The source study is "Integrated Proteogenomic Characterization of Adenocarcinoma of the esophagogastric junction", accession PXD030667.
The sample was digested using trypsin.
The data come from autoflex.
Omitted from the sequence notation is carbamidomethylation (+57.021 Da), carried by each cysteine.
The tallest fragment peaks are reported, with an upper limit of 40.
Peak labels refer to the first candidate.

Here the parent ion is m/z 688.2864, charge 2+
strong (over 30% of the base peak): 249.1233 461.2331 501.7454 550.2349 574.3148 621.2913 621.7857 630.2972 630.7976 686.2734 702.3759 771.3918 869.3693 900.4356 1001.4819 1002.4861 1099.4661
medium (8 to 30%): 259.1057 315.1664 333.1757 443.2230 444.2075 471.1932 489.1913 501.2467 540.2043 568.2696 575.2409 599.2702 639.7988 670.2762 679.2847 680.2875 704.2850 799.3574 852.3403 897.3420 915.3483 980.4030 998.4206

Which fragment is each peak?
{"333.1757": "y(3) +EGK", "461.2331": "y(4) +Q", "574.3148": "y(5) +L", "702.3759": "y(6) +Q", "869.3693": "y(7) +S(+79.97)", "998.4206": "y(8) +E", "1099.4661": "y(9) +T", "550.2349": "y(9)++", "915.3483": "b(7)", "315.1664": "y(3)-H2O", "443.2230": "y(4)-H2O", "444.2075": "y(4)-NH3", "771.3918": "y(7)-H3PO4", "852.3403": "y(7)-NH3", "900.4356": "y(8)-H3PO4", "980.4030": "y(8)-H2O", "1001.4819": "y(9)-H3PO4", "501.2467": "y(9)-H3PO4++", "259.1057": "b(2)-H2O", "489.1913": "b(4)-H2O", "704.2850": "b(6)-H3PO4", "897.3420": "b(7)-H2O", "249.1233": "a(2)", "679.2847": "precursor-H2O++", "1002.4861": "y(9)-H3PO4 M+1"}

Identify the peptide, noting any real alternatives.
1. EFTES(+79.97)QLQEGK (prob. 99%)

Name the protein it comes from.
Transgelin (TAGLN, Q01995), residues 162 to 172.

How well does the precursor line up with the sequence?
-8.9 ppm, based on a calculated m/z of 688.2925.

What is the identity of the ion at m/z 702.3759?
For m/z 702.3759, the assignment is y(6): the last 6 residues (QLQEGK), charge 1+.

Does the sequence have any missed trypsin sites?
The peptide contains none.